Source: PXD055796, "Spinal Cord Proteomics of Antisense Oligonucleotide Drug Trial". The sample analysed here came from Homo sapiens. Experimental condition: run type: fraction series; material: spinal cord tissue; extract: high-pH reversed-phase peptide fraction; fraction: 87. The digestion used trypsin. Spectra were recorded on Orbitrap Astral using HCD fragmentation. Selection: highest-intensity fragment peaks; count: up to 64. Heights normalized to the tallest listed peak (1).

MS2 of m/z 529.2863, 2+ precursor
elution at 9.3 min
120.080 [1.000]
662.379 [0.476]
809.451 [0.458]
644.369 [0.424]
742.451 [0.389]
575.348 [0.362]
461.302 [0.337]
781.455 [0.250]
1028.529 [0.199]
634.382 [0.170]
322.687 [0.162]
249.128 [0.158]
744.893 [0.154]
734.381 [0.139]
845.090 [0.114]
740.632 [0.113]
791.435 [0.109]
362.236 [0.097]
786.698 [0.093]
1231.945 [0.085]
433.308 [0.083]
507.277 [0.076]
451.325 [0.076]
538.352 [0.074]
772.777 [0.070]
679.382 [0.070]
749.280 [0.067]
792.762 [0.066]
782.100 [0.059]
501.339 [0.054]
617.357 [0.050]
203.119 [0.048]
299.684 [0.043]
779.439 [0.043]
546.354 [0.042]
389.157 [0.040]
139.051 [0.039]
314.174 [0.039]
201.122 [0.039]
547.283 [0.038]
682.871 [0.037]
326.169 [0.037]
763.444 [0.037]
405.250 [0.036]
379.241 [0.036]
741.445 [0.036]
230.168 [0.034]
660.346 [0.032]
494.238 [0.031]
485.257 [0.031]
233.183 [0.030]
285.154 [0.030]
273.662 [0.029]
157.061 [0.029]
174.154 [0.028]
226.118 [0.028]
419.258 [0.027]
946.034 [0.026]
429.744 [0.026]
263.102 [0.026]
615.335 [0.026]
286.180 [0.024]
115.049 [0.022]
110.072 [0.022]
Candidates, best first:
1. [TMTpro]-GVNSFMV: 0.90
Mods: a TMTpro tag on the N-terminus
Chemical formula: C41[13C]7H77N9[15N]2O13S
Calculated mass: 1056.5599 Da
Error: -1.7 ppm
Matched intensity: 55%
Bonds covered: 5 of 6
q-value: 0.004
Precursor neutral mass: 1056.558 Da
Residues whose order the peaks leave open: M6-V7
Fragment assignments: F immonium 120.080; y2 249.128; b1 362.236; a2 433.308; b2 461.302; b3 575.348; a4 634.382; b4-H2O 644.369; b4 662.379; a5 781.455; b5-H2O 791.435; b5 809.451